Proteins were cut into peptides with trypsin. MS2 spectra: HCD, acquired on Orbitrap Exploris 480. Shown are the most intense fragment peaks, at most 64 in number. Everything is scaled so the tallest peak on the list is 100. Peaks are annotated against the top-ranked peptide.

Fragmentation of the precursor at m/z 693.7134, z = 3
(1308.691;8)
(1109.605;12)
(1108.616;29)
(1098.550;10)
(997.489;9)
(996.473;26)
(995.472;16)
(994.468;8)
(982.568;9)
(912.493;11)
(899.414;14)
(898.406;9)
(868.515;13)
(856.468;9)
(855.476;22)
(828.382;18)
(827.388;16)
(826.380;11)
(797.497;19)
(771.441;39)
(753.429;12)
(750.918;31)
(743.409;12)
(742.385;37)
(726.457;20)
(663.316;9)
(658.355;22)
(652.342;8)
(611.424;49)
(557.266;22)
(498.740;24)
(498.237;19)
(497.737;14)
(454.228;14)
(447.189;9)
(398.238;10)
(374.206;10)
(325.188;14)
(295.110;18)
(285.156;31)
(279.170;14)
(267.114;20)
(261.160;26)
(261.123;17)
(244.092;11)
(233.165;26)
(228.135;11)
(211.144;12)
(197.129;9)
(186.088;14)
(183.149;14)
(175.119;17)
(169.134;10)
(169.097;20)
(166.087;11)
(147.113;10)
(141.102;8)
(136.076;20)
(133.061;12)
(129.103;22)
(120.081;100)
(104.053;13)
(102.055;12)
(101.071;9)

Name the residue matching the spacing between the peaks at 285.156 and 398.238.
Gap of 113.082 observed, consistent with residue mass 113.084 for leucine or isoleucine (L/I).

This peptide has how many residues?
20 residues long.

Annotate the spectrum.
133.06,y2
261.12,y3
557.27,y6
742.39,y8
855.48,y9
1098.55,y11
1308.69,y13
186.09,b2
285.16,b3
398.24,b4
658.36,b6
771.44,b7
244.09,y3-NH3
753.43,b7-H2O
101.07,a1
325.19,internal PLN
374.21,internal LPY
454.23,internal PLNE
102.06,immonium E
136.08,immonium Y

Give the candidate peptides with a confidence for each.
QGVLPYLPLNELGKPAQQGG
Estimated confidence: very strong

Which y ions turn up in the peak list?
y2, y3, y6, y8, y9, y11 and y13.

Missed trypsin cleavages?
No, none.

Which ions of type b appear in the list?
b2, b3, b4, b6 and b7.